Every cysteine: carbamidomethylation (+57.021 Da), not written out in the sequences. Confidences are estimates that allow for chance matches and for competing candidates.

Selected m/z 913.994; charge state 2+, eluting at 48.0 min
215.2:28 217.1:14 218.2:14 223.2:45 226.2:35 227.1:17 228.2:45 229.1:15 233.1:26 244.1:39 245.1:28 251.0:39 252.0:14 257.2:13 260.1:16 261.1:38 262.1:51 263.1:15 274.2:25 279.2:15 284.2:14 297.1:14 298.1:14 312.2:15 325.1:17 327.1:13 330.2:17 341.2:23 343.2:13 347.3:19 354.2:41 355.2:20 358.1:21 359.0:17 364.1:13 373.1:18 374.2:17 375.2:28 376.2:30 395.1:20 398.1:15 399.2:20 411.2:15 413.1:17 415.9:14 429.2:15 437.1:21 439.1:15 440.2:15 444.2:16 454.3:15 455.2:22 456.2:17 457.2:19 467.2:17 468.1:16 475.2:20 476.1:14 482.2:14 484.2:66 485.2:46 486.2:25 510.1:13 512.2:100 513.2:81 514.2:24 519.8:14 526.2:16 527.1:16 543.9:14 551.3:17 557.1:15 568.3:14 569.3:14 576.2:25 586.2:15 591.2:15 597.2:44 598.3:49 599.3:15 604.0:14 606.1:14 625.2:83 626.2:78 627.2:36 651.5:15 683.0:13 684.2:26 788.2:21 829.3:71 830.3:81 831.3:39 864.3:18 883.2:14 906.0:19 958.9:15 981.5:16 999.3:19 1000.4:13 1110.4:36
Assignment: GGFIHIPYIPQQTIDK
Chance of being right: 90%
Chemical formula: C86H131N21O23; Theoretical neutral mass: 1825.9727 Da; Backbone bonds with an ion: 3 of 15; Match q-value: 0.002; Order not shown by the fragments: G1-H5, P7-I9, P10-K16
Fragment assignments:
b5: 512.2
b6: 625.2
y7: 829.3
a5: 484.2
y2 or b3: 262.1
b3-H2O: 244.1
b4 or y3: 375.2

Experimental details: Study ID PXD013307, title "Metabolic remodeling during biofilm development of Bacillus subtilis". The sample material stems from Bacillus subtilis subsp. subtilis NCIB 3610 = ATCC 6051 = DSM 10. Conditions of this sample: strain: NCIB 3610; material: pellicle biofilm cells; time: 32 h. Proteolysis: trypsin. Fragmented by HCD. The fragment scans are low resolution (about ±0.5 m/z).